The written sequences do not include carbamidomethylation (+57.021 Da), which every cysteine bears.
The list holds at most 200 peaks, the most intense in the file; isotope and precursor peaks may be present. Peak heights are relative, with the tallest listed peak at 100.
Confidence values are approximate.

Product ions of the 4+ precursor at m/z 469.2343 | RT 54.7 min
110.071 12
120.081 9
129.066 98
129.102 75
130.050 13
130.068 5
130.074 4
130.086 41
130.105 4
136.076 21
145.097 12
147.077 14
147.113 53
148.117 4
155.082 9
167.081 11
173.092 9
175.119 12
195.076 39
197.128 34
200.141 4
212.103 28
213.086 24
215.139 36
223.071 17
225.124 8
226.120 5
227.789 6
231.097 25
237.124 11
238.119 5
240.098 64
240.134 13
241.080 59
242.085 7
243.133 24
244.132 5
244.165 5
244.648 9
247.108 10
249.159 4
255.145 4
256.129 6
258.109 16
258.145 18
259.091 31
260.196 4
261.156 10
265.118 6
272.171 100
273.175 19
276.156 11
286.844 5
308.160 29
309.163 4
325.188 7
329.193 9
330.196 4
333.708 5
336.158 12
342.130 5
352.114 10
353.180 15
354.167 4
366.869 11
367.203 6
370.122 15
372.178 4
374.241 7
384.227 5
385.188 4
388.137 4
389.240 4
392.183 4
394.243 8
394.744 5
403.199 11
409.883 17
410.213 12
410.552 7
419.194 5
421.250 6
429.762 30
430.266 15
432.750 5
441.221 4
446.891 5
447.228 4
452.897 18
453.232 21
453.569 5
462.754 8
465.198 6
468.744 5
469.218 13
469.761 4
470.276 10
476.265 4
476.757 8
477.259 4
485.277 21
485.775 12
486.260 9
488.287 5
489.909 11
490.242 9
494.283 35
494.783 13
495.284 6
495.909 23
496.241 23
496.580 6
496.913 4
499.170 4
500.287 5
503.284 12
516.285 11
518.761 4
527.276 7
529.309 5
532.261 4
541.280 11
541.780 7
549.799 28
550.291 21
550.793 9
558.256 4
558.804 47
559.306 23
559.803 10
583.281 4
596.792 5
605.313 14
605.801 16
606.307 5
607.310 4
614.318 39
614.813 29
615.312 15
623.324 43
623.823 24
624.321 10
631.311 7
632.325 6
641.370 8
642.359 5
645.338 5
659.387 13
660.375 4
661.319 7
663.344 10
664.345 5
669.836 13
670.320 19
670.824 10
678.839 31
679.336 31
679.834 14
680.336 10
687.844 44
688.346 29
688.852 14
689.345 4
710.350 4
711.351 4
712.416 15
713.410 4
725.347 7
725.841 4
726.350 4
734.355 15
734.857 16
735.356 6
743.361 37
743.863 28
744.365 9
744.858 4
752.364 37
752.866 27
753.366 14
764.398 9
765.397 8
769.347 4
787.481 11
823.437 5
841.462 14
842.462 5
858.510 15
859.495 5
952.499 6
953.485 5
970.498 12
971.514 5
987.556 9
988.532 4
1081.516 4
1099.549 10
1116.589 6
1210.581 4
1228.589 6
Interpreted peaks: 147.113 [y_1]; 276.156 [y_2]; 389.240 [y_3]; 503.284 [y_4]; 659.387 [y_5]; 787.481 [y_6]; 394.243 [y_6++]; 858.510 [y_7]; 429.762 [y_7++]; 286.844 [y_7+++]; 987.556 [y_8]; 494.283 [y_8++]; 1116.589 [y_9]; 558.804 [y_9++]; 623.324 [y_10++]; 687.844 [y_11++]; 752.364 [y_12++]; 258.109 [b_2]; 129.102 [y_1-H2O]; 130.086 [y_1-NH3]; 258.145 [y_2-H2O]; 485.277 [y_4-H2O]; 486.260 [y_4-NH3]; 641.370 [y_5-H2O]; 642.359 [y_5-NH3]; 421.250 [y_7-NH3++]; 549.799 [y_9-H2O++]; 550.291 [y_9-NH3++]; 614.318 [y_10-H2O++]; 678.839 [y_11-H2O++]; 679.336 [y_11-NH3++]; 743.361 [y_12-H2O++]; 240.098 [b_2-H2O]; 241.080 [b_2-NH3]; 353.180 [b_3-H2O]; 354.167 [b_3-NH3]; 200.141 [AK internal]; 215.139 [LE-CO internal]; 225.124 [LE-H2O internal]; 231.097 [EE-CO internal]; 243.133 [LE internal]; 259.091 [EE internal]; 370.122 [EEE-H2O internal]; 372.178 [LEE internal]; 388.137 [EEE internal]; 148.117 [y_1 isotope]; 242.085 [b_2-NH3 isotope]; 394.744 [y_6++ isotope]; 430.266 [y_7++ isotope]; 494.783 [y_8++ isotope]; 495.284 [y_8++ 2nd isotope]; 550.793 [y_9-NH3++ isotope]; 559.306 [y_9++ isotope]; 559.803 [y_9++ 2nd isotope]; 623.823 [y_10++ isotope]; 624.321 [y_10++ 2nd isotope]; 679.834 [y_11-NH3++ isotope]; 680.336 [y_11-NH3++ 2nd isotope]; 688.346 [y_11++ isotope]; 688.852 [y_11++ 2nd isotope]; 743.863 [y_12-H2O++ isotope]; 744.365 [y_12-H2O++ 2nd isotope]; 752.866 [y_12++ isotope]; 753.366 [y_12++ 2nd isotope]
Putative IDs:
- EQLEEEEEAKRNLEK (confidence 0.99)
PTMs: none
Monoisotopic mass: 1872.9065 Da
Precursor error: +0.8 ppm
Explained intensity: 48%
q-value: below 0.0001
Species: Mus musculus
Observed mass: 1872.908 Da
Stretches of unproven order: E1-Q2

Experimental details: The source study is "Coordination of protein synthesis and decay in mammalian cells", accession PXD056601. The sample comes from Mus musculus. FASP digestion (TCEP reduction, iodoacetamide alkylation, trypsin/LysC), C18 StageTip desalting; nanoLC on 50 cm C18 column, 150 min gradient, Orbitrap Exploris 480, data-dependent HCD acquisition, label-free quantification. Protease: trypsin. Recorded with HCD fragmentation (instrument: Orbitrap Exploris 480).